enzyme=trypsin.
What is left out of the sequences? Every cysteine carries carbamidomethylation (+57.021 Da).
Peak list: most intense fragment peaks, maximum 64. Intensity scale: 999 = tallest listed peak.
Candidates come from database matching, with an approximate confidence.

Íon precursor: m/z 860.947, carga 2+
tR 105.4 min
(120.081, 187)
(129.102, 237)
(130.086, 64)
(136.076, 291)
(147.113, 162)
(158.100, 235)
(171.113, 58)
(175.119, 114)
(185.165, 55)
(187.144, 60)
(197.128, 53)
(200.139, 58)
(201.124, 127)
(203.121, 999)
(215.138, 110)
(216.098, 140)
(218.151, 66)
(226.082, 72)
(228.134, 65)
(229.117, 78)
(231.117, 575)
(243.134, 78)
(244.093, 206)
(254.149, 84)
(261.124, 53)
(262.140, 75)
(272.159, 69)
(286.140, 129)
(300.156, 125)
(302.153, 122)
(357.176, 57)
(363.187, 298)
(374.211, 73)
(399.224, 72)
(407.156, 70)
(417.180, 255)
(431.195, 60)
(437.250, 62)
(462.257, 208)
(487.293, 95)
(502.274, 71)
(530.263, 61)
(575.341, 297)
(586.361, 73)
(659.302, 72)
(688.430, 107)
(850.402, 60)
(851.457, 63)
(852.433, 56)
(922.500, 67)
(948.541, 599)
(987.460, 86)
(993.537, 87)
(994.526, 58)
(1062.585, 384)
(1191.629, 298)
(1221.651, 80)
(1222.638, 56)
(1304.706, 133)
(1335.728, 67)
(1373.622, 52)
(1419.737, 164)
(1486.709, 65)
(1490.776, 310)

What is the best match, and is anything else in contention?
MVADLENPYILVTDK
Confidence in the match: 0.99

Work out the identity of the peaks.
203.12 → a2
948.54 → y8
231.12 → b2
1062.59 → y9
1490.78 → y13
1191.63 → y10
363.19 → y3
575.34 → y5
136.08 → imm Y
417.18 → b4
129.10 → y1-H2O
462.26 → y4
244.09 → int EN
1419.74 → y12
147.11 → y1
216.10 → int EN-CO
1304.71 → y11
286.14 → int VAD
201.12 → int VT
300.16 → int ADL
302.15 → b3
215.14 → int LE-CO
688.43 → y6
487.29 → int PYIL
243.13 → int LE
229.12 → int DL
262.14 → y2
374.21 → int PYI
586.36 → int PYILV
659.30 → b6
226.08 → int EN-H2O
399.22 → int VADL
130.09 → y1-NH3
530.26 → b5
171.11 → int VA
357.18 → int LEN
852.43 → precursor-NH3^2
261.12 → int PY